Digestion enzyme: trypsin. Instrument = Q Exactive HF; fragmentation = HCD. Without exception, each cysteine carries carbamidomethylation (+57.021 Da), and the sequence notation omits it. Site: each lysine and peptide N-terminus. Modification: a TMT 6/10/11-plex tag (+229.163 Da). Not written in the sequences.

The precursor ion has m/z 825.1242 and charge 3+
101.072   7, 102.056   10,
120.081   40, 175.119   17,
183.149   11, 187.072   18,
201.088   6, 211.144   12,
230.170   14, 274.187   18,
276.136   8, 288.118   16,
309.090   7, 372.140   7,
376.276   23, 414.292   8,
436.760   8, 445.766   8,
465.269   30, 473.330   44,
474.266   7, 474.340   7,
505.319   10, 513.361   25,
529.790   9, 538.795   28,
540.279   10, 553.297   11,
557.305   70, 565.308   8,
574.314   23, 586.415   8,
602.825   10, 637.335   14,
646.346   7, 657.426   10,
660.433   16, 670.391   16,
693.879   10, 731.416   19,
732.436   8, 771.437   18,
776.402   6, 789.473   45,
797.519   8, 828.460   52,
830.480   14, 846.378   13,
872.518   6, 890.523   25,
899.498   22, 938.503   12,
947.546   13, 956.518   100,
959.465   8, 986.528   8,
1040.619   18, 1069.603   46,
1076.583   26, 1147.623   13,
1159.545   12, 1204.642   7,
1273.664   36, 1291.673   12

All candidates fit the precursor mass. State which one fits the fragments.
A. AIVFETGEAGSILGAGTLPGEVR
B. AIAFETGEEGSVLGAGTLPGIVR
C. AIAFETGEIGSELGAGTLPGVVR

The peptide is AIVFETGEAGSILGAGTLPGEVR (A). Matching the b and y ions to the spectrum gives 19 for A, 3 for B and 3 for C.

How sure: high
Peak identities: 102.056 = E immonium | 120.081 = F immonium | 175.119 = y1 | 183.149 = LP-28 internal | 187.072 = GE internal | 201.088 = EA internal | 211.144 = LP internal | 230.170 = tag ion | 274.187 = y2 | 288.118 = ETG internal | 414.292 = b2 | 513.361 = b3 | 540.279 = y5-17 | 557.305 = y5 | 660.433 = b4 | 670.391 = y6 | 771.437 = y7 | 789.473 = b5 | 828.460 = y8 | 872.518 = b6-18 | 890.523 = b6 | 899.498 = y9 | 938.503 = y10-18 | 947.546 = b7 | 956.518 = y10 | 1069.603 = y11 | 1076.583 = b8 | 1147.623 = b9 | 1204.642 = b10 | 1273.664 = b11-18 | 1291.673 = b11